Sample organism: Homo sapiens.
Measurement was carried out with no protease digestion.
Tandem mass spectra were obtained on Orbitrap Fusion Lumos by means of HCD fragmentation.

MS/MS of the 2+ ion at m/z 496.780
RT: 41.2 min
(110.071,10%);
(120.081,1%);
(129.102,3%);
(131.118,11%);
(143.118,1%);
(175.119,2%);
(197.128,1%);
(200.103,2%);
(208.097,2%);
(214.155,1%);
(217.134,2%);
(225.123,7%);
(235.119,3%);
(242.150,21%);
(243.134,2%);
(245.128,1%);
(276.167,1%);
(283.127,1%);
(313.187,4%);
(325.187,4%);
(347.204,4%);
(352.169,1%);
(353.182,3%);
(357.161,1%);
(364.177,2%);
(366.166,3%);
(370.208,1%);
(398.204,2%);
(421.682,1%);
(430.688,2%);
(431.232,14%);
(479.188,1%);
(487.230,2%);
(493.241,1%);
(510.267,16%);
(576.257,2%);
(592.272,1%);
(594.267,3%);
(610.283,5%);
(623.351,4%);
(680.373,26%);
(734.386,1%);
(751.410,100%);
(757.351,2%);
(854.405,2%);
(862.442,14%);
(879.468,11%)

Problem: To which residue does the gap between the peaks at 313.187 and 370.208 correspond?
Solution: With a residue mass of 57.021, glycine (G) matches the gap of 57.021.

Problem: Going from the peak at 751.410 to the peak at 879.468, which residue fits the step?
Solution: Gap 128.058: glutamine (Q), residue mass 128.059.

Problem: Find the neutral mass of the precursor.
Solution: 991.545 Da [(m/z − 1.00728) × 2].

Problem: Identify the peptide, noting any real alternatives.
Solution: IQAGIYATR
How sure: very high, 99%
Next best: none found

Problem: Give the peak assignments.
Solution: 175.119 = y1+, 276.167 = y2+, 347.204 = y3+, 510.267 = y4+, 623.351 = y5+, 680.373 = y6+, 751.410 = y7+, 879.468 = y8+, 242.150 = b2+, 313.187 = b3+, 370.208 = b4+, 493.241 = y4-NH3+, 734.386 = y7-NH3+, 862.442 = y8-NH3+, 431.232 = y8-H2O++, 225.123 = b2-NH3+, 353.182 = b4-NH3+, 214.155 = a2+, 200.103 = internal QA

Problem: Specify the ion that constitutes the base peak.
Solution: Peak at m/z 751.410, assigned y7+: the last 7 residues (AGIYATR), charge 1+.

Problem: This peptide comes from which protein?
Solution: Sorbitol dehydrogenase (SORD, Q00796), residues 257 to 265.

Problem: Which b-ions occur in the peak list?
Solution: b2, b3 and b4.

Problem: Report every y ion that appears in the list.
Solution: y1, y2, y3, y4, y5, y6, y7 and y8.